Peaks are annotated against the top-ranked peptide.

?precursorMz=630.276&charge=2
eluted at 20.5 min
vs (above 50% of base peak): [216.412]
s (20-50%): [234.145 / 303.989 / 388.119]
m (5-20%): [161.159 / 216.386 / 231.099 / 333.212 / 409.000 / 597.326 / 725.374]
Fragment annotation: y2 = 234.145 | b3-H2O = 388.119 | y5 = 597.326 | y3 = 333.212 | y6 = 725.374 | a2 = 231.099
Best candidate: EEM(ox)EQTYVSK
Assignment confidence: 0.90
PTMs: oxidation on M3; Calculated mass: 1258.5387 Da; Order taken from the database: E1-E4, T6-Y7, S9-K10

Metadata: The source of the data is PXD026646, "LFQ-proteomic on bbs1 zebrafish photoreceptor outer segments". The sample material stems from Danio rerio. Recorded for this sample: material: photoreceptor outer segments (retina); genotype: bbs1 knockout; time: adult, 5 months; extract: sucrose gradient enriched outer segments. The proteins had been digested by trypsin. Data were collected with HCD fragmentation on Q Exactive HF.